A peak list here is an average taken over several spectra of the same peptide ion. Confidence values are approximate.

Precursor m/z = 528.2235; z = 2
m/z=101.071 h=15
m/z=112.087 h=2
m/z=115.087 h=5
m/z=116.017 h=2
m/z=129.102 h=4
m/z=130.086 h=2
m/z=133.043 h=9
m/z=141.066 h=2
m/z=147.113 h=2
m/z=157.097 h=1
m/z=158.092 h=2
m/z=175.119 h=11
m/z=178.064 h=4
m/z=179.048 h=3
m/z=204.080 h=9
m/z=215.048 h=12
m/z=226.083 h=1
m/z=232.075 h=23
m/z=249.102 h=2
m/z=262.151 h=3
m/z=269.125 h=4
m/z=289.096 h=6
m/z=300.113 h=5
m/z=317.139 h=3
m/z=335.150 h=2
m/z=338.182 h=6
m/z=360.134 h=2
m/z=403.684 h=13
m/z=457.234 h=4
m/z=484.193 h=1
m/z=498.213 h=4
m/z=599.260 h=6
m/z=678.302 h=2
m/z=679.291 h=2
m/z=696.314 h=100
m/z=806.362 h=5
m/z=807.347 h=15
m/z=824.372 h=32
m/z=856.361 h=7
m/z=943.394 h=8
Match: AC(+57.02)QPTC(+57.02)YR (confidence 99%)
Modifications: carbamidomethylation on C2 and carbamidomethylation on C6
Calculated monoisotopic mass: 1054.4324 Da
Explained intensity: 77%
Bonds covered: 6 of 7
Protein: Keratin-associated protein 11-1 (KRTAP11-1, Q8IUC1)
Residues: 65-72
Peak identities: [(101.071, "imm. Q"), (112.087, "imm. R-NH3"), (133.043, "imm. C(cam)"), (158.092, "y1-NH3"), (175.119, "y1"), (204.080, "a2"), (232.075, "b2"), (289.096, "int. C(+57.02)Q"), (338.182, "y2"), (360.134, "b3"), (403.684, "y6-H2O 2+"), (484.193, "y7-NH3 2+"), (498.213, "y3"), (599.260, "y4"), (678.302, "y5-H2O"), (679.291, "y5-NH3"), (696.314, "y5"), (806.362, "y6-H2O"), (807.347, "y6-NH3"), (824.372, "y6")]

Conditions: The biological source of the sample is Homo sapiens. The peptide ions were fragmented by HCD.